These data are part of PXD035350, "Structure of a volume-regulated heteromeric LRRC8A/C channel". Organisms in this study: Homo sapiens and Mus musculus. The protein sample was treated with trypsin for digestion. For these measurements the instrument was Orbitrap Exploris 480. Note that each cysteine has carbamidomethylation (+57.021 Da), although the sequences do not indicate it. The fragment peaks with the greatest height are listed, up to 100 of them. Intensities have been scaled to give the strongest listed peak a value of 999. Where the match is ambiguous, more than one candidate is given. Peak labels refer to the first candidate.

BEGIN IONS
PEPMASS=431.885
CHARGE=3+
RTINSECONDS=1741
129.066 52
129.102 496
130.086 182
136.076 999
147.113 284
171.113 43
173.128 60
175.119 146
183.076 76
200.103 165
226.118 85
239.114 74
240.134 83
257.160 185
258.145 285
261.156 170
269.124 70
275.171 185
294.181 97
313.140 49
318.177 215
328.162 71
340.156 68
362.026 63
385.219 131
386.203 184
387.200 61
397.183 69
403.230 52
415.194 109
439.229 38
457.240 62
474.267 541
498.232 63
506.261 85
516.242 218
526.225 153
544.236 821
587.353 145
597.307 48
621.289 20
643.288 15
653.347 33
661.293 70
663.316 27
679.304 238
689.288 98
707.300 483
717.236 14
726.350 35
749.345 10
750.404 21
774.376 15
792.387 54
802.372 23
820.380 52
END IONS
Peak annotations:
imm. Y: 136.076
b4: 544.236
y4: 474.267
y1-18: 129.102
b5: 707.300
y2-17: 258.145
y1: 147.113
a5: 679.304
a4: 516.242
y2-18: 257.160
y2: 275.171
y3-17: 386.203
y1-17: 130.086
int(AQ): 200.103
b4-18: 526.225
y5: 587.353
y3-18: 385.219
b3: 415.194
b5-18: 689.288
y5^2+: 294.181
int(AQQ): 328.162
b2-17: 269.124
b3-18: 397.183
y4-17: 457.240
a3: 387.200
a6: 792.387
b6: 820.380
y3: 403.230
b6-18: 802.372
What it could be:
#1 EREEYLAQQK (confidence 99%)
Calculated monoisotopic mass: 1292.6361 Da
Intensity explained: 80%
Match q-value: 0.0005
Taxon: Homo sapiens
Residues the ladder does not order: E1-E3